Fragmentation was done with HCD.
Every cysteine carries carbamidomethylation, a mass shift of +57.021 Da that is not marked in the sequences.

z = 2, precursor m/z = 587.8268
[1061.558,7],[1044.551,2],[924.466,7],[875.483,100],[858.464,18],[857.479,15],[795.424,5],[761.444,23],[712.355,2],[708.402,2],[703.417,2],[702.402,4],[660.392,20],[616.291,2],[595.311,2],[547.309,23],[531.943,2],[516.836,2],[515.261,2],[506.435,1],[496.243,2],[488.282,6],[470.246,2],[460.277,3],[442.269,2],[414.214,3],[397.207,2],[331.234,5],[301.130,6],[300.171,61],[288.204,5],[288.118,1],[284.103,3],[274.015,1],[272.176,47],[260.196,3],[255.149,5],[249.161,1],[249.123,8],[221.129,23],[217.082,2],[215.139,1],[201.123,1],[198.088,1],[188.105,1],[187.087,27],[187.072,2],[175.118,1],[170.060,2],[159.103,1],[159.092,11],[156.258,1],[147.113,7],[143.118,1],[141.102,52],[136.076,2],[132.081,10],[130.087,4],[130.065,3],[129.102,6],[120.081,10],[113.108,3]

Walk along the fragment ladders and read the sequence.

The neutral mass calculated from the precursor m/z 587.8268 and charge 2+ is 1173.639 Da.

From a start of water plus a proton (19.018), the y ions read from the C-terminal end:
y1 147.113: +128.095 = K
y2 260.196: +113.083 = L/I
y3 331.234: +71.038 = A
y4 460.277: +129.043 = E
y5 547.309: +87.032 = S
y6 660.392: +113.083 = L/I
y7 761.444: +101.052 = T
y8 875.483: +114.039 = N
y9 1061.558: +186.075 = W
Mass difference, last y ion to MH+: 113.09 = L/I

b series, read from the N-terminus, starting from a proton (1.007):
b2 300.171: +299.164 = a mass that would fit L/I + W
b3 414.214: +114.043 = N
b4 515.261: +101.047 = T

LWNTLSEALK, calculated mass 1173.639 Da, is the peptide that was matched. Caveat: nothing in these steps tells L from I.

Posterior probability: 99%
Explained peaks: y8 875.483; b2 300.171; a2 272.176; y5 547.309; y7 761.444; y6 660.392; y8-NH3 858.464; y8-H2O 857.479; W immonium 159.092; y9 1061.558; y1 147.113; WN internal 301.130; y1-H2O 129.102; y3 331.234; y1-NH3 130.087; b3 414.214; y4 460.277; y2 260.196; b4 515.261; y4-H2O 442.269; SE internal 217.082; TL internal 215.139; SEA internal 288.118; LS internal 201.123